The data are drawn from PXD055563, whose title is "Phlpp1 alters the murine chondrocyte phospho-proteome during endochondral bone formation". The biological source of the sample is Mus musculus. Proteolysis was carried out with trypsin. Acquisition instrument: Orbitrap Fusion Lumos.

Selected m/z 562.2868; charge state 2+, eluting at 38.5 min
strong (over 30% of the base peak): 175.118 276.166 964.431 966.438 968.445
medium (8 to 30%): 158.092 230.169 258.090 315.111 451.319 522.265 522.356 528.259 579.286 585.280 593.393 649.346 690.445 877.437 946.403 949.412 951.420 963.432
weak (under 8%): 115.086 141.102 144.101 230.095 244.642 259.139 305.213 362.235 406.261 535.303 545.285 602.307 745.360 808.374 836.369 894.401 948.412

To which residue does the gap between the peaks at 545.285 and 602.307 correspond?
The match is glycine (G): gap 57.022, residue mass 57.021.

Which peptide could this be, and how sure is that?
[TMTpro]-GC[Carbamidomethyl]GPC[Carbamidomethyl]LR
ID confidence: secure, 99%

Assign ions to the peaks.
158.092 y1-NH3
175.118 y1
305.213 cleaved tag
315.111 internal C[Carbamidomethyl]GP
362.235 b1
522.265 b2
528.259 y4-NH3
545.285 y4
579.286 b3
585.280 y5-NH3
602.307 y5
808.374 a5
836.369 b5

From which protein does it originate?
Thioredoxin-like protein 1 (Txnl1, Q8CDN6), residues 33 to 39.

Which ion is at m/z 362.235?
Peak m/z 362.235 -> b1: the first residue (G), charge 1+.

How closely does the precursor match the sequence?
The mass error is -0.7 ppm, as the calculated m/z is 562.2872.